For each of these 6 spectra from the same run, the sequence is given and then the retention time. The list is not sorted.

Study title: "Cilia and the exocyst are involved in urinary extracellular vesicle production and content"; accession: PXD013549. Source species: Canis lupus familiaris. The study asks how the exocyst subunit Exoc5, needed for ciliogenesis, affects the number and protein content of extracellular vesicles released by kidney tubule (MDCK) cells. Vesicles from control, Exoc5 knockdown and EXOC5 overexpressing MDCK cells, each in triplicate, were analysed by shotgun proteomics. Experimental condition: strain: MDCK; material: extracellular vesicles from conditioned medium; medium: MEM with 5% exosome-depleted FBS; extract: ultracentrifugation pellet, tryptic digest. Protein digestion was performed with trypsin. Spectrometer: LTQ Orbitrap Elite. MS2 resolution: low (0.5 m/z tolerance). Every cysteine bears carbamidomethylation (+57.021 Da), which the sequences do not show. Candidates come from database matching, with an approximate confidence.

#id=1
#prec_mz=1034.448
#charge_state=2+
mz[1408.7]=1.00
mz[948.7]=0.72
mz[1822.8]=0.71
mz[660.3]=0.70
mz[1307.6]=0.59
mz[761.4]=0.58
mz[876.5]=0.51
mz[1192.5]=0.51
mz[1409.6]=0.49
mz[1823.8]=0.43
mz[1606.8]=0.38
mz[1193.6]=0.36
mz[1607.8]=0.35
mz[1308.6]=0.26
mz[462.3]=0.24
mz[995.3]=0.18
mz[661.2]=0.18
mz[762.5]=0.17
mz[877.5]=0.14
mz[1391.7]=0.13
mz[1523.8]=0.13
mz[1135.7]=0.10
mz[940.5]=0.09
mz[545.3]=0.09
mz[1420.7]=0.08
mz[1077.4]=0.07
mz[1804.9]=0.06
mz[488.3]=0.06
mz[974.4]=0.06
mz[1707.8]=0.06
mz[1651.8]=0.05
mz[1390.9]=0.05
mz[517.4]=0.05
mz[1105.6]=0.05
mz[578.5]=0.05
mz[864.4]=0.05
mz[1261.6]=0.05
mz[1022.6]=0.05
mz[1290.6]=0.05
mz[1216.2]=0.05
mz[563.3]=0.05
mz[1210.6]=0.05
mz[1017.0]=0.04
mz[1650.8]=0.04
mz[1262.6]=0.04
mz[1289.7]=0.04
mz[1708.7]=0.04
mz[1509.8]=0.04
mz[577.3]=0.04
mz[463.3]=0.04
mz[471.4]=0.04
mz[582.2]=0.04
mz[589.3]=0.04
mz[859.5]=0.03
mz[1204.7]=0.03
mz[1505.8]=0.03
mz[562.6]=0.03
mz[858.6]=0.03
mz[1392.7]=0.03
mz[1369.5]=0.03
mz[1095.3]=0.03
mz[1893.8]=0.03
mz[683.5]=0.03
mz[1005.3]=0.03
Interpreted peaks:
y4	462.3
y5 +D	577.3
y7 +LA	761.4
y8 +D	876.5
y10 +ND	1105.6
y11 +V	1204.7
y12 +G	1261.6
y13 +F	1408.7
y14 +D	1523.8
y17^2+ +RSE	948.7
b5	545.3
b6 +D	660.3
b8 +FG	864.4
b10 +VN	1077.4
b11 +D	1192.5
b12 +D	1307.6
b13 +L	1420.7
b15 +AD	1606.8
b16 +T	1707.8
b17 +D	1822.8
b18 +A	1893.8
y8-H2O	858.6
y8-NH3	859.5
y9-NH3	974.4
y13-NH3	1391.7
y14-H2O	1505.8
b12-NH3	1290.6
a5	517.4
y4 M+1	463.3
b6 M+1	661.2
y7 M+1	762.5
y8 M+1	877.5
b11 M+1	1193.6
y12 M+1	1262.6
b12 M+1	1308.6
y13 M+1	1409.6
b15 M+1	1607.8
b16 M+1	1708.7
b17 M+1	1823.8
Top candidate: GDRSEDFGVNDDLADTDAR
How sure: confident
Other contenders: n/a
tR = 73.3 min

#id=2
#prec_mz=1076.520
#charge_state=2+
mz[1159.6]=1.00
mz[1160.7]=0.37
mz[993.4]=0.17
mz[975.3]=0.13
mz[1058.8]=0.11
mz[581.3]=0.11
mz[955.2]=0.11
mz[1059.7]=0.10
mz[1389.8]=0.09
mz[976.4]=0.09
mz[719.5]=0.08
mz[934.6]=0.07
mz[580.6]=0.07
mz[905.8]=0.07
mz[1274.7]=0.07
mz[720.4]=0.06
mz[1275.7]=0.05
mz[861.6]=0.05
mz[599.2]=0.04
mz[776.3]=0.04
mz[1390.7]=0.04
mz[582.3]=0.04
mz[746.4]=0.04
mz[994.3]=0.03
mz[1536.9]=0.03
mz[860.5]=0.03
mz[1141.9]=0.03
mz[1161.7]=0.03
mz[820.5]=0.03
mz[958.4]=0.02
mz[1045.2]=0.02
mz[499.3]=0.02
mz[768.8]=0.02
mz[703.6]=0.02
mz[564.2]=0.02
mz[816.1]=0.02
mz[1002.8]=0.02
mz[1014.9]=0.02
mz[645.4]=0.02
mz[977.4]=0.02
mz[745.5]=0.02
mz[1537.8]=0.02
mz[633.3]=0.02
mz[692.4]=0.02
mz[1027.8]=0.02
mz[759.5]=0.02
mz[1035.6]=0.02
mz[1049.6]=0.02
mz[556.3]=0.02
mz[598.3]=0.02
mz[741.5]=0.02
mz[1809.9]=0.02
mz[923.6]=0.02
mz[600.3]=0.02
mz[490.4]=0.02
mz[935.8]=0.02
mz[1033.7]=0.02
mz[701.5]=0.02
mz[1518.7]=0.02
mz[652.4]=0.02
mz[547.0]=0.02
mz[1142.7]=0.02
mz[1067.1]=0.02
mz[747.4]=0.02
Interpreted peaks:
y7	719.5
y8 +T	820.5
y9 +N	934.6
y11 +PK	1159.6
y11^2+	580.6
y12 +D	1274.7
y13 +D	1389.8
y14 +F	1536.9
y17^2+ +VSW	955.2
b8	993.4
b5-H2O	598.3
b5-NH3	599.2
b6-H2O	745.5
b6-NH3	746.4
b7-H2O	860.5
b8-H2O	975.3
b6-NH3 M+1	747.4
y9 M+1	935.8
b8 M+1	994.3
y11 M+1	1160.7
y12 M+1	1275.7
y13 M+1	1390.7
y14 M+1	1537.8
Top candidate: QDVSWFDDPKNTTGALTTR
How sure: confident
Other contenders: n/a
tR = 97.9 min

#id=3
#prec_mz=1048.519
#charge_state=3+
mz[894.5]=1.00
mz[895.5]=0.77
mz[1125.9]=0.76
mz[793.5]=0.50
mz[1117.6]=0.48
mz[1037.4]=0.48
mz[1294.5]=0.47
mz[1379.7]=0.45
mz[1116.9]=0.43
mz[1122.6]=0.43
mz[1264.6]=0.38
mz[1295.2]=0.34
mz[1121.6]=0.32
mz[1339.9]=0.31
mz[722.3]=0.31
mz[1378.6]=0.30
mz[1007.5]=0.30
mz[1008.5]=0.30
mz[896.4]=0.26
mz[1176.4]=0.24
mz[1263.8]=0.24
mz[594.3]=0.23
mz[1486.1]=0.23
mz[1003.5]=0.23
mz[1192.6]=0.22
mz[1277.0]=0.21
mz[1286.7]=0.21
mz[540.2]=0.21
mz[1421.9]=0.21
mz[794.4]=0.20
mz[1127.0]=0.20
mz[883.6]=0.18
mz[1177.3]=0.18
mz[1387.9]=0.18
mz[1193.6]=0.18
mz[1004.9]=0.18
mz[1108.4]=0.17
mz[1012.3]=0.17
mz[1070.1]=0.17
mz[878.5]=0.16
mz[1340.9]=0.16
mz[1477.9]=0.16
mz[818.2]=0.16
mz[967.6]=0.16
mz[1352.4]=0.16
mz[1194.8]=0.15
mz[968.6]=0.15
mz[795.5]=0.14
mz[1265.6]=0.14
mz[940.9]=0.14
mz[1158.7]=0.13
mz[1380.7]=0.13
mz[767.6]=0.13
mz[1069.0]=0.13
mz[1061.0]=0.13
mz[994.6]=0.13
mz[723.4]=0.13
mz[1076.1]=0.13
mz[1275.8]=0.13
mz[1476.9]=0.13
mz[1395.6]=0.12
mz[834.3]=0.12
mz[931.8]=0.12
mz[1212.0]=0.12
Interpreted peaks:
y4	594.3
y5 +Q	722.3
y6 +A	793.5
y7 +T	894.5
y8 +I	1007.5
y9 +N	1121.6
y10 +A	1192.6
y11 +A	1263.8
y12 +D	1378.6
y13 +V	1477.9
y19^2+	1061.0
y23^2+	1294.5
b16^2+	834.3
b17^2+ +V	883.6
b18^2+ +D	940.9
b20^2+ +AA	1012.3
b21^2+ +N	1069.0
b22^2+ +I	1125.9
b23^2+ +T	1176.4
b24^2+ +A	1212.0
b25^2+ +Q	1275.8
b26^2+ +Q	1339.9
b6-NH3	540.2
b9-NH3	878.5
b12-NH3	1264.6
b19-H2O^2+	967.6
y5 M+1	723.4
y6 M+1	794.4
y10 M+1	1193.6
b12-NH3 M+1	1265.6
Top candidate: QGGQADPLQKEELQSGVDAANITAQQYQR
How sure: confident
Other contenders: n/a
tR = 98.0 min

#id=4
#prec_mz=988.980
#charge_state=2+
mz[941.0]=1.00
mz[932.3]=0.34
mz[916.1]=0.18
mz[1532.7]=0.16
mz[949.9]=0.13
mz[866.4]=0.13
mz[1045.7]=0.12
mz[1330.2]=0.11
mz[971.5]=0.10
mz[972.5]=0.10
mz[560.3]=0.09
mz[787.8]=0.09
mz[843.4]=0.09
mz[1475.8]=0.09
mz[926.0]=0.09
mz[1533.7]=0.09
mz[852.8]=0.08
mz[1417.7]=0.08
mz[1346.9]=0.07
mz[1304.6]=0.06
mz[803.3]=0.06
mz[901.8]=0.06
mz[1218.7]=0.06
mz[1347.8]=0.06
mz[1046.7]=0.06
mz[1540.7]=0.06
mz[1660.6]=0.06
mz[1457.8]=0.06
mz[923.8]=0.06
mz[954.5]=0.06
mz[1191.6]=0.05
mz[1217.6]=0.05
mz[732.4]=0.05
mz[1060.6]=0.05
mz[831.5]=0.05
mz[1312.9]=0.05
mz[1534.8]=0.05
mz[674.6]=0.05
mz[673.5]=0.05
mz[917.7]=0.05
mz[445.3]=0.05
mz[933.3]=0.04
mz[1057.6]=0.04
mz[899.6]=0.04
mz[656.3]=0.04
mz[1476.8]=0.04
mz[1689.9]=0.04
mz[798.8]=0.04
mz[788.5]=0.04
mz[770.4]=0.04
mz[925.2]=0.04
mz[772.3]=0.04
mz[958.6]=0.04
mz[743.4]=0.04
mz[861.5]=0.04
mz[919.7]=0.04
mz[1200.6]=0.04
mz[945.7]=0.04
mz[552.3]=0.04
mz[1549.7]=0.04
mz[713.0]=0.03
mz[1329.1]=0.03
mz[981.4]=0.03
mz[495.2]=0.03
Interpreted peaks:
y4	445.3
y5 +D	560.3
y6 +I	673.5
y7 +D	788.5
y8 +E	917.7
y9 +K	1045.7
y11 +GD	1217.6
y12 +E	1346.9
y13 +E	1475.8
y14^2+ +V	787.8
y15^2+ +E	852.8
b8	932.3
b9 +K	1060.6
b11 +ED	1304.6
b12 +I	1417.7
b13 +D	1532.7
b14 +K	1660.6
b15^2+ +A	866.4
b16^2+ +V	916.1
y7-H2O	770.4
y8-H2O	899.6
y11-NH3	1200.6
y13-H2O	1457.8
y15-H2O^2+	843.4
a6	732.4
b8 M+1	933.3
y9 M+1	1046.7
y12 M+1	1347.8
y13 M+1	1476.8
b13 M+1	1533.7
Top candidate: ICEVEEGDKEDIDKAVK
How sure: confident
Other contenders: n/a
tR = 53.1 min

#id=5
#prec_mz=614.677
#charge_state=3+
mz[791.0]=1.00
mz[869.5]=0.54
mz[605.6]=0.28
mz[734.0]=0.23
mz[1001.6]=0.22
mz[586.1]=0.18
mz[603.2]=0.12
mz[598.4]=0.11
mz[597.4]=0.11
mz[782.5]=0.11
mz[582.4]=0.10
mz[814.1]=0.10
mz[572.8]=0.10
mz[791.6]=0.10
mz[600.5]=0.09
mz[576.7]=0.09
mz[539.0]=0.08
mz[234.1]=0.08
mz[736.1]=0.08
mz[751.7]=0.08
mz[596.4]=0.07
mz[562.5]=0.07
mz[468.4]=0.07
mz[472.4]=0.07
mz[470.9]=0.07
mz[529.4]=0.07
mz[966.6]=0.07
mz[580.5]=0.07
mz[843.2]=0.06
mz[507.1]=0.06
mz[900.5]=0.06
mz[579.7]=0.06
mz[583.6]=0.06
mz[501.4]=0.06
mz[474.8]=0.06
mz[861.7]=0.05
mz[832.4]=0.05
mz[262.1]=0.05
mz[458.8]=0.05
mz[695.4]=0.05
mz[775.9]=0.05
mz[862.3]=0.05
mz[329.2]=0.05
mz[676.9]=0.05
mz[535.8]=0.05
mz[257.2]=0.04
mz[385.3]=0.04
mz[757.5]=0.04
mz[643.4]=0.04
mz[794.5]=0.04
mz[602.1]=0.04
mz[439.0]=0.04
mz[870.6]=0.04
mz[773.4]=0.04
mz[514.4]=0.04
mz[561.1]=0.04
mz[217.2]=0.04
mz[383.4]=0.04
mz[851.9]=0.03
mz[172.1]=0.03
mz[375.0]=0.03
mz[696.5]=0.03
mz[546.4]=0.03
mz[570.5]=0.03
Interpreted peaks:
y5	600.5
y8^2+ +VQL	470.9
y13^2+	734.0
y14^2+ +N	791.0
y15^3+ +F	576.7
b2 +NF	262.1
b5 +NND	605.6
b9	1001.6
y5-H2O	582.4
a2	234.1
Top candidate: NFNNDIALVQLKEPVK
How sure: confident
Other contenders: n/a
tR = 103.2 min

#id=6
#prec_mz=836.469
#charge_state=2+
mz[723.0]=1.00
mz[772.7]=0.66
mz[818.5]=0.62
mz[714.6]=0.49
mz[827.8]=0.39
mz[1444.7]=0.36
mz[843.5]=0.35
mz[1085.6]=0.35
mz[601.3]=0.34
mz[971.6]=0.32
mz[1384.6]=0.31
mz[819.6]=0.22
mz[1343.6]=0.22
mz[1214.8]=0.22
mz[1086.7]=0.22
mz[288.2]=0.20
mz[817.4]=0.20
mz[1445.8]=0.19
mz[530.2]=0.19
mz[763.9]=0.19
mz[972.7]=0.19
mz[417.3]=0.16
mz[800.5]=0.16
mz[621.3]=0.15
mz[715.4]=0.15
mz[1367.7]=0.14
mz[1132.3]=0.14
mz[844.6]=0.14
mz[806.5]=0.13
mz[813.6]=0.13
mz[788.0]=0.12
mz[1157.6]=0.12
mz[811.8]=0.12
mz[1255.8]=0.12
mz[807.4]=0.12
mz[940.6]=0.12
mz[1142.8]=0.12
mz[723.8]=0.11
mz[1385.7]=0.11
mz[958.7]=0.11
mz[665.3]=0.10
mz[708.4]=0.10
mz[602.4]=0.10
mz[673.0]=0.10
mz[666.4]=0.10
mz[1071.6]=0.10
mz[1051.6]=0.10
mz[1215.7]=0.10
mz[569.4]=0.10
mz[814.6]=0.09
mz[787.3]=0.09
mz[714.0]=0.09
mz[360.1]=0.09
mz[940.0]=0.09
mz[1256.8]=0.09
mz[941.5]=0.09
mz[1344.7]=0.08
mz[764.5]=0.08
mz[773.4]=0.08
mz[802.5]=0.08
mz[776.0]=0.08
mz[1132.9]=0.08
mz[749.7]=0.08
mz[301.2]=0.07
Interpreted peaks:
y2 +LR	288.2
y3 +E	417.3
y4 +I	530.2
y5 +A	601.3
y6 +L	714.6
y7 +E	843.5
y8 +K	971.6
y9 +N	1085.6
y10 +E	1214.8
y11 +E	1343.6
y12 +T	1444.7
y12^2+	723.0
y13^2+ +V	772.7
b8	958.7
b9 +L	1071.6
b10 +A	1142.8
b11 +I	1255.8
b12 +E	1384.6
b13^2+ +L	749.7
b5-H2O	569.4
b12-NH3	1367.7
a3	301.2
precursor-H2O^2+	827.8
y5 M+1	602.4
y7 M+1	844.6
y8 M+1	972.7
y9 M+1	1086.7
y10 M+1	1215.7
b11 M+1	1256.8
y11 M+1	1344.7
b12 M+1	1385.7
y12 M+1	1445.8
Top candidate: KVTEENKELAIELR
How sure: confident
Other contenders: n/a
tR = 62.0 min